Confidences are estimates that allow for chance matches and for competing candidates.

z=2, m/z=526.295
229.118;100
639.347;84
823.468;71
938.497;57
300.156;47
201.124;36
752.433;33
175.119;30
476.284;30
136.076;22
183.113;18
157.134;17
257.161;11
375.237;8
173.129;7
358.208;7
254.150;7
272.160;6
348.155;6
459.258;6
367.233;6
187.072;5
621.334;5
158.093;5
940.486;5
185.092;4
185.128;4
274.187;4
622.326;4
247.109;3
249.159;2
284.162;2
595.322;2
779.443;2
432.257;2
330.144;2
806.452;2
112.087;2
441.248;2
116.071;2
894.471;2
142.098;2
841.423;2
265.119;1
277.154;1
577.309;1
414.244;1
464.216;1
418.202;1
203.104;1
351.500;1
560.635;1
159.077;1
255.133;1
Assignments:
175.119	y1 +R
274.187	y2 +V
375.237	y3 +T
476.284	y4 +T
639.347	y5 +Y
752.433	y6 +L
823.468	y7 +A
938.497	y8 +D
229.118	b2 +ID
300.156	b3 +A
158.093	y1-NH3
257.161	y2-NH3
358.208	y3-NH3
459.258	y4-NH3
621.334	y5-H2O
622.326	y5-NH3
201.124	a2
272.160	a3
157.134	internal AL-CO
159.077	internal DA-CO
185.092	internal TT-H2O
185.128	internal AL
187.072	internal DA
203.104	internal TT
247.109	internal YT-H2O
249.159	internal LY-CO
265.119	internal YT
277.154	internal LY
112.087	Imm-R-NH3
136.076	Imm-Y
Rank 1: IDALYTTVR - very high, 99%
Elemental formula: C47H78N12O15
Intensity explained: 89%
Bond coverage: 8 of 8
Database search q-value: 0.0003
Protein match: ABC3 transporter permease protein domain-containing protein (HMPREF9195_02081, A0AA87NNP9)
Location: 96-104
Neutral mass: 1050.575 Da

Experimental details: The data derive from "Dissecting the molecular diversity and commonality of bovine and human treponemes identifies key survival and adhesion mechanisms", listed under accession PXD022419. Experimental condition: material: cell pellet. Cleaved with trypsin. MS instrument: Q Exactive.